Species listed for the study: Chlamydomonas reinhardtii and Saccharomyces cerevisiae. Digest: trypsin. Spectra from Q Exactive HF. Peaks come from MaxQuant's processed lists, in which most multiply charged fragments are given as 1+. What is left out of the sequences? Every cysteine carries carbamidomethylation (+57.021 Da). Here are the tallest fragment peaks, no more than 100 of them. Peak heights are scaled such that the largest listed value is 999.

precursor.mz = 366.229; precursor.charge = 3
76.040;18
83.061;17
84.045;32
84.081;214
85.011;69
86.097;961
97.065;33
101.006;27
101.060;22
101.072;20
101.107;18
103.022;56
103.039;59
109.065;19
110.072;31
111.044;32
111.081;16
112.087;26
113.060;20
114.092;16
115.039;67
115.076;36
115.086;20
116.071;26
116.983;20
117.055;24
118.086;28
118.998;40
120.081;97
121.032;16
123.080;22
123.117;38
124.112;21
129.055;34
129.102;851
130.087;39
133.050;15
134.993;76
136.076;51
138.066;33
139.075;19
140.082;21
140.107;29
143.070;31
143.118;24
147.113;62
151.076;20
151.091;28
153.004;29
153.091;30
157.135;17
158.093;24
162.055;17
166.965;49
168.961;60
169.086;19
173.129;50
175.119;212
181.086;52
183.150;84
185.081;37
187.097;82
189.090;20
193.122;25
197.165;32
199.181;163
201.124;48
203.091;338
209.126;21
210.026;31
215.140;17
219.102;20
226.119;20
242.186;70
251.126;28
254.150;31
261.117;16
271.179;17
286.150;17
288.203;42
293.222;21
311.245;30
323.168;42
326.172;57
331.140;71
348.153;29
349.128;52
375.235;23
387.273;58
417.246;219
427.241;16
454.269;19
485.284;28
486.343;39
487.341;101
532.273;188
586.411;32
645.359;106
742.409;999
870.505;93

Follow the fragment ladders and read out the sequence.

Precursor record: m/z 366.229 | charge 3+ | neutral mass 1095.665 Da.

y series from the C-terminal end, starting value H2O + H+ (19.018):
y1 175.119: +156.101 = R
y3 417.246: +242.127 = a gap that fits E + L/I, or K + N (order open)
y4 532.273: +115.027 = D
y5 645.359: +113.086 = L/I
y6 742.409: +97.050 = P
y7 870.505: +128.096 = K
From: last y ion; to: whole peptide (MH+); difference: 226.17 = maybe L/I + L/I

Sequence with mass gaps: [226.17]KPLD[242.127]R. Any L could be I.

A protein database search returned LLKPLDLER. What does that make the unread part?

- LL: calculated 226.168, observed 226.17
- LE: calculated 242.127, observed 242.127
Calculated mass 1095.665 Da; observed 1095.665 Da.

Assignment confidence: 98%
Annotated peaks:
mz,ion
84.045,Imm-E-H2O
84.081,Imm-K-NH3
86.097,Imm-L/I
101.107,Imm-K
112.087,Imm-R-NH3
158.093,y1-NH3
175.119,y1
199.181,a2
209.126,y3²⁺
242.186,internal LK
286.150,y2-H2O
326.172,internal PLD
417.246,y3
427.241,y7-NH3²⁺
454.269,internal KPLD
532.273,y4
645.359,y5
742.409,y6
870.505,y7